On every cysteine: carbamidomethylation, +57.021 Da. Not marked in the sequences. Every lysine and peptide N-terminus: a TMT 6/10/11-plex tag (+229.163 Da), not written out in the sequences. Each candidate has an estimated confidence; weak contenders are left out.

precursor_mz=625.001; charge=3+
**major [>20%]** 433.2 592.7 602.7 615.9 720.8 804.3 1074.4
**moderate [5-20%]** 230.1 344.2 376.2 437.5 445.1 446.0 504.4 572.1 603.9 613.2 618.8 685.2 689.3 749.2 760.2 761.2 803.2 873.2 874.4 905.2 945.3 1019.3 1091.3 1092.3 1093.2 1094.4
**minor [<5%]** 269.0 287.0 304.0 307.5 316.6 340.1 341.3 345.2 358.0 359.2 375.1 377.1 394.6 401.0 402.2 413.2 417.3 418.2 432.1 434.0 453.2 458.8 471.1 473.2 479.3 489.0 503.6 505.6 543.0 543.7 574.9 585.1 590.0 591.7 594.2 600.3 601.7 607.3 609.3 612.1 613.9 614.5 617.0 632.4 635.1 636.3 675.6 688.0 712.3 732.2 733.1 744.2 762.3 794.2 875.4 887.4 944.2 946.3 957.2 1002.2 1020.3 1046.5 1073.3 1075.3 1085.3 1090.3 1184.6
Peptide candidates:
- GADSAYYQVGQAGK (0.99)
Elemental formula: C77[13C]8H131N19[15N]2O26; Theoretical neutral mass: 1871.9783 Da; Share of listed intensity explained: 34%; Bond coverage: 8 of 13; From protein: 1-phosphatidylinositol 3-phosphate 5-kinase (Pikfyve, Q9Z1T6); Position in protein: 1766-1779; Organism: Mus musculus; Precursor neutral mass: 1871.981 Da; Order taken from the database: G1-A2, D3-Y6, Q8-V9
Fragment assignments: {"b2": 358.0, "y1": 376.2, "y1 isotope": 377.1, "y2": 433.2, "y2 isotope": 434.0, "a3": 445.1, "y7 2+": 458.8, "b7 2+": 479.3, "y3": 504.4, "b9 2+": 592.7, "y4": 632.4, "y5": 689.3, "b12 2+": 720.8, "b13 2+ or y12-H2O 2+": 749.2, "b6": 794.2}

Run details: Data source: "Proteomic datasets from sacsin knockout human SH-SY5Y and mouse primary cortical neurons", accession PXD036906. This sample is of Mus musculus origin. The proteins were cleaved with trypsin. Spectra were acquired by CID fragmentation. Low-resolution MS/MS; allow 0.5 m/z on fragment masses.